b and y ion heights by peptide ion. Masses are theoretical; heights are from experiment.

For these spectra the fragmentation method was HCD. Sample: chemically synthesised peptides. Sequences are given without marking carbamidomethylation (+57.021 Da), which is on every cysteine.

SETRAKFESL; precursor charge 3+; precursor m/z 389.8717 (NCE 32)
132.102(999) <y1>
217.082(539) <b2>
219.134(569) <y2>
337.185(50) <b6^2+>
410.719(490) <b7^2+>
474.231(220) <b4>
475.241(320) <b8^2+>
476.267(519) <y8^2+>
518.757(80) <b9^2+>
540.788(160) <y9^2+>
545.268(230) <b5>
673.363(420) <b6>
820.431(290) <b7>
949.474(50) <b8>

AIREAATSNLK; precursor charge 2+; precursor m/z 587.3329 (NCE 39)
147.113(400) <y1>
185.128(30) <b2>
260.197(200) <y2>
341.230(60) <b3>
374.240(50) <y3>
461.272(40) <y4>
470.272(50) <b4>
514.280(20) <b10^2+>
541.309(90) <b5>
562.320(40) <y5>
612.346(240) <b6>
704.394(30) <y7>
713.394(200) <b7>
800.426(340) <b8>
833.436(40) <y8>
914.469(999) <b9>
989.537(20) <y9>
1027.553(90) <b10>

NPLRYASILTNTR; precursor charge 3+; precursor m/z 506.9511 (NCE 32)
175.119(60) <y1>
212.103(20) <b2>
241.148(10) <b4^2+>
246.132(20) <y4^2+>
276.167(40) <y2>
302.674(50) <y5^2+>
322.679(20) <b5^2+>
358.198(30) <b6^2+>
390.210(220) <y3>
401.714(50) <b7^2+>
481.288(30) <b4>
491.257(999) <y4>
597.833(80) <y10^2+>
604.341(839) <y5>
644.352(20) <b5>
654.375(170) <y11^2+>
702.902(190) <y12^2+>
715.389(50) <b6>
717.425(100) <y6>
802.421(260) <b7>
804.457(120) <y7>
915.505(180) <b8>
1028.589(10) <b9>
1038.558(10) <y9>

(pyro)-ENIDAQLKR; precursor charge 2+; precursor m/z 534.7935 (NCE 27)
175.119(569) <y1>
226.082(130) <b2>
272.682(20) <y4^2+>
303.214(420) <y2>
308.200(999) <y5^2+>
339.166(420) <b3>
365.714(579) <y6^2+>
416.298(490) <y3>
422.256(430) <y7^2+>
454.193(649) <b4>
479.277(40) <y8^2+>
525.230(350) <b5>
544.357(490) <y4>
615.394(619) <y5>
653.289(90) <b6>
730.421(549) <y6>
766.373(70) <b7>
843.505(30) <y7>

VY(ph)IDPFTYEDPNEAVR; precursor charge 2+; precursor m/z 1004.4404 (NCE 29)
175.119(90) <y1>
274.187(40) <y2>
343.105(999) <b2>
345.224(80) <y3>
456.189(310) <b3>
474.267(20) <y4>
571.216(739) <b4>
668.269(30) <b5>
685.363(779) <y6>
719.336(180) <y12^2+>
776.849(40) <y13^2+>
800.390(230) <y7>
815.338(90) <b6>
916.385(80) <b7>
929.432(270) <y8>
1079.448(40) <b8>
1092.496(410) <y9>
1193.543(370) <y10>
1208.491(20) <b9>
1323.518(30) <b10>
1340.612(90) <y11>
1437.664(729) <y12>
1552.691(200) <y13>
1665.776(70) <y14>

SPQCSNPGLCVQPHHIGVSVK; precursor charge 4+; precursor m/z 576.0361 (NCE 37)
147.113(569) <y1>
185.092(140) <b2>
246.181(120) <y2>
313.151(120) <b3>
325.191(30) <y9^3+>
333.213(270) <y3>
370.227(110) <y7^2+>
432.282(40) <y4>
438.756(170) <y8^2+>
454.243(40) <y12^3+>
473.181(280) <b4>
487.283(320) <y9^2+>
489.303(370) <y5>
543.296(310) <y15^3+>
551.312(50) <y10^2+>
560.213(130) <b5>
600.846(70) <y11^2+>
602.387(270) <y6>
674.256(999) <b6>
680.861(430) <y12^2+>
737.403(190) <y13^2+>
739.446(509) <y7>
765.914(190) <y14^2+>
814.440(90) <y15^2+>
828.331(300) <b8>
876.505(180) <y8>
973.558(759) <y9>
1101.616(50) <y10>
1200.685(80) <y11>
1360.715(30) <y12>

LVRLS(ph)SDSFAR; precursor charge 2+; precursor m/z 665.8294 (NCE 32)
175.119(569) <y1>
213.160(120) <b2>
246.156(70) <y2>
369.261(240) <b3>
393.224(60) <y3>
480.257(999) <y4>
482.345(100) <b4>
595.283(200) <y5>
851.402(60) <b7>

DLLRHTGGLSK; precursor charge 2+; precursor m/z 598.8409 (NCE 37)
147.113(569) <y1>
229.118(210) <b2>
234.145(999) <y2>
318.185(40) <b5^2+>
342.202(40) <b3>
347.229(90) <y3>
368.709(90) <b6^2+>
397.219(170) <b7^2+>
404.250(90) <y4>
425.730(889) <b8^2+>
428.243(30) <y8^2+>
461.272(200) <y5>
482.272(150) <b9^2+>
484.785(70) <y9^2+>
498.303(350) <b4>
525.788(140) <b10^2+>
541.327(220) <y10^2+>
562.320(130) <y6>
635.362(160) <b5>
699.378(110) <y7>
736.410(80) <b6>
793.432(90) <b7>
850.453(549) <b8>
855.480(80) <y8>
963.537(270) <b9>
968.564(70) <y9>
1050.569(100) <b10>

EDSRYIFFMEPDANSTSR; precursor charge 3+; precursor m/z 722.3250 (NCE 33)
175.119(40) <y1>
262.151(10) <y2>
363.199(30) <y3>
424.199(270) <y8^2+>
450.231(80) <y4>
456.217(40) <b7^2+>
488.210(20) <b4>
529.751(20) <b8^2+>
564.274(80) <y5>
635.311(350) <y6>
750.338(210) <y7>
764.357(130) <b6>
847.390(999) <y8>
911.426(280) <b7>
976.433(140) <y9>
1058.494(310) <b8>
1107.474(80) <y10>
1189.535(110) <b9>
1254.542(20) <y11>
1318.577(110) <b10>